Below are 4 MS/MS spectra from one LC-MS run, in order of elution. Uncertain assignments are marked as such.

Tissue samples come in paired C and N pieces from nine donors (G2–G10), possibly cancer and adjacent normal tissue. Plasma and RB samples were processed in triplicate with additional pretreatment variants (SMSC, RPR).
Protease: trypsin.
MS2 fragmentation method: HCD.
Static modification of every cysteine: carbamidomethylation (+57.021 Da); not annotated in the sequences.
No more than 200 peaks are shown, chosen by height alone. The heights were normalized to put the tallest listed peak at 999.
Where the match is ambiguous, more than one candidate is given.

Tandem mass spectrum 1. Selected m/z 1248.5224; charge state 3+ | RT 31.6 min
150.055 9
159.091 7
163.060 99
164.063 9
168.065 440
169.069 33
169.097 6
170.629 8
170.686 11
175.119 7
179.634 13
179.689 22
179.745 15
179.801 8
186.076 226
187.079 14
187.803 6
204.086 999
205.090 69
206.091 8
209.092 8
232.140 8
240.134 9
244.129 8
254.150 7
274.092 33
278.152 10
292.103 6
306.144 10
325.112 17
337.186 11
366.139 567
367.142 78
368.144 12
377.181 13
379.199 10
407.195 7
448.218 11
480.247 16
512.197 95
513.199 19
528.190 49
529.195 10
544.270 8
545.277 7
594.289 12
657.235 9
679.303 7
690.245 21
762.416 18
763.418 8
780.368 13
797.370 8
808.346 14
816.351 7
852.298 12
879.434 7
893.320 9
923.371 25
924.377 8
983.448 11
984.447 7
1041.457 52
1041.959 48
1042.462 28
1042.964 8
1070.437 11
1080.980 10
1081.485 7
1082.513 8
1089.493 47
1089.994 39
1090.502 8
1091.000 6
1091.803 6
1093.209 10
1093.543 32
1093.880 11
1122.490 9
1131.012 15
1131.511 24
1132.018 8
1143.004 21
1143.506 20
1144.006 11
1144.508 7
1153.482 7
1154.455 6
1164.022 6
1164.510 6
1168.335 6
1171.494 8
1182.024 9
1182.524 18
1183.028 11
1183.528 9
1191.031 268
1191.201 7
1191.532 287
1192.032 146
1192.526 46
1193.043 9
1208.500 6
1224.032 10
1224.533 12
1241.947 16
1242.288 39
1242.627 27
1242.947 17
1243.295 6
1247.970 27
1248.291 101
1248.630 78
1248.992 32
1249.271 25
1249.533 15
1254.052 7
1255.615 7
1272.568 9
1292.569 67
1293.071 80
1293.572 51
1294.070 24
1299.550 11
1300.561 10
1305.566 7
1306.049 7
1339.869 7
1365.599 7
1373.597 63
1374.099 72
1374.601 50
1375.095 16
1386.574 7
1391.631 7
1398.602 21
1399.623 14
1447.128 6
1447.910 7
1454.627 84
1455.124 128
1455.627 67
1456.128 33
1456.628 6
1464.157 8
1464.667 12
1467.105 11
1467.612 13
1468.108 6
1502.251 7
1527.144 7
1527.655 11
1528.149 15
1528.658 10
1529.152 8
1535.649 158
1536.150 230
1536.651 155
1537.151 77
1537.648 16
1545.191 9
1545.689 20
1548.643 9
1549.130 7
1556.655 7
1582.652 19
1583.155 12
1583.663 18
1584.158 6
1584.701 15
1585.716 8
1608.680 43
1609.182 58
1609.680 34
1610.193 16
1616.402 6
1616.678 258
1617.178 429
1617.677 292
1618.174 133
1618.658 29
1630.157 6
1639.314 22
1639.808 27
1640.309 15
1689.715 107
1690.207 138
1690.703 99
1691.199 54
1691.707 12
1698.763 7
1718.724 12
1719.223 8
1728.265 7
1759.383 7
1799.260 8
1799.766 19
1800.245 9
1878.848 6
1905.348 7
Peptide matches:
1. KDYGSQEDFTQVWN[Glycan:HexNAc3Hex5Fuc1]TTMK (confidence 0.90)
Calculated monoisotopic mass: 3742.5337 Da
Fragment ions: 168.07 HexNAc-2H2O oxonium; 169.07 HexNAc-2H2O oxonium 13C; 186.08 HexNAc-H2O oxonium; 187.08 HexNAc-H2O oxonium 13C; 204.09 HexNAc oxonium; 205.09 HexNAc oxonium 13C; 206.09 HexNAc oxonium 13C2; 278.15 y2; 366.14 HexHexNAc oxonium; 367.14 HexHexNAc oxonium 13C; 368.14 HexHexNAc oxonium 13C2; 377.18 internal FTQ; 379.20 y3; 480.25 y4; 512.20 HexHexNAcFuc oxonium; 513.20 HexHexNAcFuc oxonium 13C; 528.19 Hex2HexNAc oxonium; 529.20 Hex2HexNAc oxonium 13C; 594.29 y5; 780.37 y6; 808.35 b7; 923.37 b8; 924.38 b8 13C; 1070.44 b9; 1089.49 Y0²⁺; 1089.99 Y0²⁺ 13C; 1090.50 Y0²⁺ 13C2; 1091.00 Y0²⁺ 13C3; 1191.03 Y1²⁺; 1191.53 Y1²⁺ 13C; 1192.03 Y1²⁺ 13C2; 1192.53 Y1²⁺ 13C3; 1292.57 Y2²⁺; 1293.07 Y2²⁺ 13C; 1293.57 Y2²⁺ 13C2; 1294.07 Y2²⁺ 13C3; 1299.55 b11; 1300.56 b11 13C; 1373.60 Y3²⁺; 1374.10 Y3²⁺ 13C; 1374.60 Y3²⁺ 13C2; 1375.10 Y3²⁺ 13C3; 1398.60 b12; 1454.63 Y4²⁺; 1455.12 Y4²⁺ 13C; 1455.63 Y4²⁺ 13C2; 1456.13 Y4²⁺ 13C3; 1535.65 Y5²⁺; 1536.15 Y5²⁺ 13C; 1536.65 Y5²⁺ 13C2; 1537.15 Y5²⁺ 13C3; 1584.70 b13; 1585.72 b13 13C; 1799.77 b15

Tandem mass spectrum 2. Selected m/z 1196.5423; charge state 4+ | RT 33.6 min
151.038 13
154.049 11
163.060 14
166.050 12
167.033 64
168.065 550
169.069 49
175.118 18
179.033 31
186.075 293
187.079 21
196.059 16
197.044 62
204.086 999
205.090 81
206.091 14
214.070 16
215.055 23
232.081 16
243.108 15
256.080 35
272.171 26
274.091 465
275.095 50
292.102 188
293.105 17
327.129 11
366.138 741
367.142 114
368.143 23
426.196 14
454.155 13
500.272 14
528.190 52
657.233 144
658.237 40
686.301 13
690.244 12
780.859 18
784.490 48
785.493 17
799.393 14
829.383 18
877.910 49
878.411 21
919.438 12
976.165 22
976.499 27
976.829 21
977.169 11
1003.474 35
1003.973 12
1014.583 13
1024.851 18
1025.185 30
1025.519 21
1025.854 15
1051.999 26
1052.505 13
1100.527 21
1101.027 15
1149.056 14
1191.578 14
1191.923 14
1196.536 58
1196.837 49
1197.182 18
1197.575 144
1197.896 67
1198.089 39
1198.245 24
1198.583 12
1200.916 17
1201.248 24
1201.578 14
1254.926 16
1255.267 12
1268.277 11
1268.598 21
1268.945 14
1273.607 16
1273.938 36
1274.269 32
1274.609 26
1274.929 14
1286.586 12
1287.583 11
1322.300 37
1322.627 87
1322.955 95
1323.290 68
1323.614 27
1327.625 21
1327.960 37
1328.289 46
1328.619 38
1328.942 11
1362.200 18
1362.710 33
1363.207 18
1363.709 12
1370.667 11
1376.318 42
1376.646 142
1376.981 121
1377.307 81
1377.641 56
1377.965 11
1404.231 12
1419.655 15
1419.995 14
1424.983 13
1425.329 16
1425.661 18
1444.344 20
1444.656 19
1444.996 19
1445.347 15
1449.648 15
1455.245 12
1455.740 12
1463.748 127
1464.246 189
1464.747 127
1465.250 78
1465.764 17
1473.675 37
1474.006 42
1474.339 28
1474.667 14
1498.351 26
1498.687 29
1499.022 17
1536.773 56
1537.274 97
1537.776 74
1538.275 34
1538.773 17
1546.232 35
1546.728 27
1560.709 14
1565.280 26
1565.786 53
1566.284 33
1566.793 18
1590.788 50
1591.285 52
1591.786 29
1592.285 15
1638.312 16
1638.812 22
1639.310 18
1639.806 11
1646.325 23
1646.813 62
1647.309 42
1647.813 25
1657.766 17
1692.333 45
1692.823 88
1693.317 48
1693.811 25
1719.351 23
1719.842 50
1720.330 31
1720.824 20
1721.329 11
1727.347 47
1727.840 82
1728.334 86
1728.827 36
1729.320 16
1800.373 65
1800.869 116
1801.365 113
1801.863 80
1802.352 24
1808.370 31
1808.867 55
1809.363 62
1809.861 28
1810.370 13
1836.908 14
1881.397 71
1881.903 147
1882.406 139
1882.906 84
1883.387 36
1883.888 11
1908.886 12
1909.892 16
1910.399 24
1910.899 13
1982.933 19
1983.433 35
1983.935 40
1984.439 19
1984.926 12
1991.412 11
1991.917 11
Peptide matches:
1. ADGTVNQIEGEATPVN[Glycan:HexNAc4Hex5Fuc1NeuAc1]LTEPAKLEVK (confidence 0.90)
Calculated monoisotopic mass: 4782.1374 Da
Fragment ions: 168.07 HexNAc-2H2O oxonium; 169.07 HexNAc-2H2O oxonium 13C; 186.08 HexNAc-H2O oxonium; 187.08 HexNAc-H2O oxonium 13C; 204.09 HexNAc oxonium; 205.09 HexNAc oxonium 13C; 206.09 HexNAc oxonium 13C2; 243.11 internal NQ; 274.09 NeuAc-H2O oxonium; 275.10 NeuAc-H2O oxonium 13C; 292.10 NeuAc oxonium; 293.11 NeuAc oxonium 13C; 327.13 b4-H2O; 366.14 HexHexNAc oxonium; 367.14 HexHexNAc oxonium 13C; 368.14 HexHexNAc oxonium 13C2; 426.20 b5-H2O; 528.19 Hex2HexNAc oxonium; 657.23 HexHexNAcNeuAc oxonium; 658.24 HexHexNAcNeuAc oxonium 13C; 686.30 b7; 784.49 y7; 785.49 y7 13C; 799.39 b8; 976.17 Y1³⁺; 976.50 Y1³⁺ 13C; 976.83 Y1³⁺ 13C2; 977.17 Y1³⁺ 13C3; 1014.58 y9; 1024.85 Y1+Fuc³⁺; 1025.19 Y1+Fuc³⁺ 13C; 1025.52 Y1+Fuc³⁺ 13C2; 1025.85 Y1+Fuc³⁺ 13C3; 1196.54 p⁴⁺; 1286.59 b13; 1287.58 b13 13C; 1362.20 Y0²⁺; 1362.71 Y0²⁺ 13C; 1363.21 Y0²⁺ 13C2; 1363.71 Y0²⁺ 13C3; 1463.75 Y1²⁺; 1464.25 Y1²⁺ 13C; 1464.75 Y1²⁺ 13C2; 1465.25 Y1²⁺ 13C3; 1536.77 Y1+Fuc²⁺; 1537.27 Y1+Fuc²⁺ 13C; 1537.78 Y1+Fuc²⁺ 13C2; 1538.28 Y1+Fuc²⁺ 13C3; 1565.28 Y2²⁺; 1565.79 Y2²⁺ 13C; 1566.28 Y2²⁺ 13C2; 1566.79 Y2²⁺ 13C3; 1638.31 Y2+Fuc²⁺; 1638.81 Y2+Fuc²⁺ 13C; 1639.31 Y2+Fuc²⁺ 13C2; 1639.81 Y2+Fuc²⁺ 13C3; 1646.33 Y3²⁺; 1646.81 Y3²⁺ 13C; 1647.31 Y3²⁺ 13C2; 1647.81 Y3²⁺ 13C3; 1727.35 Y4²⁺; 1727.84 Y4²⁺ 13C; 1728.33 Y4²⁺ 13C2; 1728.83 Y4²⁺ 13C3; 1808.37 Y5²⁺; 1808.87 Y5²⁺ 13C; 1809.36 Y5²⁺ 13C2; 1809.86 Y5²⁺ 13C3

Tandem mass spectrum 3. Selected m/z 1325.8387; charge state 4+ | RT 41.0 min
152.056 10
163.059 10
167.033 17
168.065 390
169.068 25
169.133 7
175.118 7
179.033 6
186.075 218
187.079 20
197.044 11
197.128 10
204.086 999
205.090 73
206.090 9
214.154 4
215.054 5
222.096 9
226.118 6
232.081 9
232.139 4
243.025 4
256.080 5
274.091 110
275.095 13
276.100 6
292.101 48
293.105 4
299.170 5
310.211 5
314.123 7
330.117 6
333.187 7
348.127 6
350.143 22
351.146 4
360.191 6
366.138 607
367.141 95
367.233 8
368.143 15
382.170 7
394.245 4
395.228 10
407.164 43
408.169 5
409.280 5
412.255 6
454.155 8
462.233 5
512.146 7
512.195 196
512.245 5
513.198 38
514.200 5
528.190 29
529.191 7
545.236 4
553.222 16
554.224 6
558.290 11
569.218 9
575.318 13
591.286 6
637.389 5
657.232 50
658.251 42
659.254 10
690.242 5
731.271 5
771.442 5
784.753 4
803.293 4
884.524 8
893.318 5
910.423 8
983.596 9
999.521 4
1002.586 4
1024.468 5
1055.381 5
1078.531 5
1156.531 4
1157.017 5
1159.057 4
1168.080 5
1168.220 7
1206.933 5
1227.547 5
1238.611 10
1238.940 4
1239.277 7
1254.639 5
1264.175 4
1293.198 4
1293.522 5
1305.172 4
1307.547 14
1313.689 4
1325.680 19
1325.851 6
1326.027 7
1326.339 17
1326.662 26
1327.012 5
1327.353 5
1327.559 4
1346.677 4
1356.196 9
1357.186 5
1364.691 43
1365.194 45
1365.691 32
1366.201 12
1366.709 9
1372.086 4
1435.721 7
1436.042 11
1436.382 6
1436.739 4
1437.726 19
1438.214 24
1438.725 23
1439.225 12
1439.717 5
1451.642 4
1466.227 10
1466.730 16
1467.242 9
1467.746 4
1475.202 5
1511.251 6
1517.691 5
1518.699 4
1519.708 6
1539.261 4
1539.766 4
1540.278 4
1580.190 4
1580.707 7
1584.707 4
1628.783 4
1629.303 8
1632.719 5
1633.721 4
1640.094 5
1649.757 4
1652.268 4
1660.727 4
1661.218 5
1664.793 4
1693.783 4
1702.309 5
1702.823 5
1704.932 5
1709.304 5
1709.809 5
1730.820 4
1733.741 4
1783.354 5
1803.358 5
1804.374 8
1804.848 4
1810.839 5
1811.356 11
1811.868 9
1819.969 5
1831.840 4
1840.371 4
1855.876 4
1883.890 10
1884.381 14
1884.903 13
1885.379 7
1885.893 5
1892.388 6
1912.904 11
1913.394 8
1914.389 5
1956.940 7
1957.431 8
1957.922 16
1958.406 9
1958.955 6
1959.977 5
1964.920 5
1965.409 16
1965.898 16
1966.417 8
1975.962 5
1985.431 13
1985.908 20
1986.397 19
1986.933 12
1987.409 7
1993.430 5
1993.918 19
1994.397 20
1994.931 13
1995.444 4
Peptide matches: no confident match

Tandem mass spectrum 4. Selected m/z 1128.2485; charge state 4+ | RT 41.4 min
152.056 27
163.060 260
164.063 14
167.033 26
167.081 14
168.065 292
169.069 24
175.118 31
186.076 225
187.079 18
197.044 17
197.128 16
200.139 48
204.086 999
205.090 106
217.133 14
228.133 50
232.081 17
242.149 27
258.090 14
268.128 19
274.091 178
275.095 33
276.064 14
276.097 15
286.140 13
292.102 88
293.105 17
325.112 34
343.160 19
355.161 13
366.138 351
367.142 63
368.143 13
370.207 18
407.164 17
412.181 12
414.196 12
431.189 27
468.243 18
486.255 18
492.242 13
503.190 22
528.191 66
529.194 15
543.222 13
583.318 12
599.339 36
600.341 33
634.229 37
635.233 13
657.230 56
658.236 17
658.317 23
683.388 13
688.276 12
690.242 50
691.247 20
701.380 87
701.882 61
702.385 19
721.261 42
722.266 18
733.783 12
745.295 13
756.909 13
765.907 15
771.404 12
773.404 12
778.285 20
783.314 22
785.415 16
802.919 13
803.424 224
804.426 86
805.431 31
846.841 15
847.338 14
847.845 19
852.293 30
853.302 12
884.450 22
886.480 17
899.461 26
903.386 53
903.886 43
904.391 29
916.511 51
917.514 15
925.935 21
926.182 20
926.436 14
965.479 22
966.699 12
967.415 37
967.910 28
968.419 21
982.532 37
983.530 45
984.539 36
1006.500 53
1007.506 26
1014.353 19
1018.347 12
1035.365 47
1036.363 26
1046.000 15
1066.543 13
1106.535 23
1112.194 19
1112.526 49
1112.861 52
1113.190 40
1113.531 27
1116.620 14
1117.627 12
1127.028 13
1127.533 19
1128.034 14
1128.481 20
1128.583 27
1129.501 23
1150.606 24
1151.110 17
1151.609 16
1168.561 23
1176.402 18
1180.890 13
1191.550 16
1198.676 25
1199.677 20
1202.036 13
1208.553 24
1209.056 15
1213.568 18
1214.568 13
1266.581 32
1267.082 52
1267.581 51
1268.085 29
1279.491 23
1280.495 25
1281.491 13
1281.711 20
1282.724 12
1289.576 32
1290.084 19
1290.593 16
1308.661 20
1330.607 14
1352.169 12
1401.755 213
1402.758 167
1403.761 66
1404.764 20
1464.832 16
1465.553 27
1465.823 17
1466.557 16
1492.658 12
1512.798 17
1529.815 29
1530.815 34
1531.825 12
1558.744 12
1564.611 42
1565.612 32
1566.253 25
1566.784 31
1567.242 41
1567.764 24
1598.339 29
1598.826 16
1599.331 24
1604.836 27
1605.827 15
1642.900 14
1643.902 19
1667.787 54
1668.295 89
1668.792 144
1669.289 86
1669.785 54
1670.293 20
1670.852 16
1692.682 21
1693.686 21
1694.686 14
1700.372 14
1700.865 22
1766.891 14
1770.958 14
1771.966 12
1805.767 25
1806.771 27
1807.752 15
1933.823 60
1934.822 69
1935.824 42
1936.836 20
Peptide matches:
1. NIDCMSGPCPFGEVQLQPSTSLLPTLNR carrying about 1378 Da of N-glycan of unsettled composition (confidence 0.90)
Fragment ions: 168.07 HexNAc-2H2O oxonium; 169.07 HexNAc-2H2O oxonium 13C; 175.12 y1; 186.08 HexNAc-H2O oxonium; 187.08 HexNAc-H2O oxonium 13C; 200.14 a2; 204.09 HexNAc oxonium; 205.09 HexNAc oxonium 13C; 228.13 b2; 242.15 internal QL; 258.09 internal PC; 268.13 internal GEV-H2O; 276.06 internal DC; 286.14 internal GEV; 343.16 b3; 366.14 HexHexNAc oxonium; 367.14 HexHexNAc oxonium 13C; 368.14 HexHexNAc oxonium 13C2; 370.21 internal QLQ; 414.20 internal GEVQ; 431.19 internal PFGE; 486.26 internal PSTSL; 503.19 b4; 528.19 Hex2HexNAc oxonium; 529.19 Hex2HexNAc oxonium 13C; 599.34 internal PSTSLL; 634.23 b5; 635.23 b5 13C; 658.32 internal PFGEVQ; 688.28 internal PCPFGE; 721.26 b6; 722.27 b6 13C; 778.29 b7; 1035.37 b9; 1036.36 b9 13C; 1112.19 Y1³⁺; 1112.53 Y1³⁺ 13C; 1112.86 Y1³⁺ 13C2; 1113.19 Y1³⁺ 13C3; 1198.68 y11; 1199.68 y11 13C; 1279.49 b11; 1280.50 b11 13C; 1281.49 b11 13C2; 1465.55 b13; 1466.56 b13 13C; 1564.61 b14; 1565.61 b14 13C; 1566.25 Y0²⁺; 1667.79 Y1²⁺; 1668.30 Y1²⁺ 13C; 1668.79 Y1²⁺ 13C2; 1669.29 Y1²⁺ 13C3; 1692.68 b15; 1693.69 b15 13C; 1694.69 b15 13C2; 1805.77 b16; 1806.77 b16 13C; 1933.82 b17; 1934.82 b17 13C; 1935.82 b17 13C2; 1936.84 b17 13C3